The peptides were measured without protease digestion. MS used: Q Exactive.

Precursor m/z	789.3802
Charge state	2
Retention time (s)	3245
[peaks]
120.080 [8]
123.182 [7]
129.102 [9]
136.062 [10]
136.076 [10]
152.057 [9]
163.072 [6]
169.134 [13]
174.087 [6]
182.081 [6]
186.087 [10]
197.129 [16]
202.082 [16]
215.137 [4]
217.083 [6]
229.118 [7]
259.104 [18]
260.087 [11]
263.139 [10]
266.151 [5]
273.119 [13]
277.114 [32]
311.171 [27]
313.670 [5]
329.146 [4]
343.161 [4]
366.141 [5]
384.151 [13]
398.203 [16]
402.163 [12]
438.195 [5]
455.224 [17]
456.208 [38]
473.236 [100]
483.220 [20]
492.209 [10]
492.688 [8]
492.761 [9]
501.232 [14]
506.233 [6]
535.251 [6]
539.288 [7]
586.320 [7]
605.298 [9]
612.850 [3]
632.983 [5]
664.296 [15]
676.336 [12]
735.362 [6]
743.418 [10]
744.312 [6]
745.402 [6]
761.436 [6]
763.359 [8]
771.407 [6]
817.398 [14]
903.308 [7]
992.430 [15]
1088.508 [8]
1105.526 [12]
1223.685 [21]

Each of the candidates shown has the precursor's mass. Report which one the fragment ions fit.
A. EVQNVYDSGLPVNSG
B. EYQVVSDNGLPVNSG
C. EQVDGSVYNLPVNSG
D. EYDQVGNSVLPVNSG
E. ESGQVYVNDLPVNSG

Final answer: E, ESGQVYVNDLPVNSG. The counts of b and y ions that match are 7 for A, 6 for B, 6 for C, 6 for D and 11 for E.

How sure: 99%
Ions assigned:
imm. Y 136.076
y2 163.072
int(PV-CO) 169.134
int(NS-CO) 174.087
int(GQ) 186.087
int(PV) 197.129
int(NS) 202.082
b2 217.083
int(DL) 229.118
y3-H2O 259.104
y3-NH3 260.087
int(VY) 263.139
int(SGQ) 273.119
y3 277.114
int(PVN) 311.171
int(VND) 329.146
int(NDL) 343.161
b4-H2O 384.151
int(PVNS) 398.203
b4 402.163
y5-H2O 455.224
y5-NH3 456.208
y5 473.236
b5-H2O 483.220
int(YVND) 492.209
b5 501.232
y6 586.320
b6 664.296
b7 763.359
b9 992.430
b10 1105.526